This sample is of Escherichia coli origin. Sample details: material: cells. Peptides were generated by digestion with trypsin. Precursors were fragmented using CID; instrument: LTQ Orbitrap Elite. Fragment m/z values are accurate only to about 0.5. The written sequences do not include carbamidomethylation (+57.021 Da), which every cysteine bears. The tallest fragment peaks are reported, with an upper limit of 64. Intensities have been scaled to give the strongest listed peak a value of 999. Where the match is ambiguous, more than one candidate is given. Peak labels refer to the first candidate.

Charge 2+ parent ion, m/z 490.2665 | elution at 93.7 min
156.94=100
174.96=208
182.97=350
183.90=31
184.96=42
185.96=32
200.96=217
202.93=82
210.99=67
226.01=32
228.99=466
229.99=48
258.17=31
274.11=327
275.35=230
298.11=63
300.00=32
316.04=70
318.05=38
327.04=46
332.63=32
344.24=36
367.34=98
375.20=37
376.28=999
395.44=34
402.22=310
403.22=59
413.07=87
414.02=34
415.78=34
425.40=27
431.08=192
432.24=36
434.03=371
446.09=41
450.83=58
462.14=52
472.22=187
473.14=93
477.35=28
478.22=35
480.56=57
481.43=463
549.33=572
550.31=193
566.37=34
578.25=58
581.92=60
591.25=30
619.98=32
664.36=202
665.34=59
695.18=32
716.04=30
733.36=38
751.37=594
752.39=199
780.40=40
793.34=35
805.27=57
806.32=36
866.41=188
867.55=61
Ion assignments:
* 376.28 = y6++
* 751.37 = y6
* 549.33 = y4
* 228.99 = b2
* 481.43 = prec-H2O++
* 434.03 = y7++
* 274.11 = y2
* 402.22 = y3
* 200.96 = a2
* 174.96 = y1
* 664.36 = y5
* 752.39 = y6 isotope
* 550.31 = y4 isotope
* 431.08 = b4
* 866.41 = y7
* 367.34 = y6-H2O++
* 413.07 = b4-H2O
* 316.04 = b3
* 210.99 = b2-H2O
* 298.11 = b3-H2O
* 867.55 = y7 isotope
* 403.22 = y3 isotope
* 665.34 = y5 isotope
* 578.25 = b5
* 805.27 = b7
* 733.36 = y6-H2O
* 806.32 = b7 isotope
* 432.24 = b4 isotope
* 414.02 = b4-H2O isotope
* 332.63 = y5++
Candidates:
1. LDSDFKVR - firm, 99%
Modifications: none
Elemental formula: C43H70N12O14
Calculated monoisotopic mass: 978.5134 Da
Error: +5.1 ppm
Bonds covered: 7 of 7
Protein: Small ribosomal subunit protein uS3 (rpsC, P0A7V5)
Position in protein: 33-40
Species: Escherichia coli
Observed mass: 978.518 Da
Peptide ends: one end was not made by the enzyme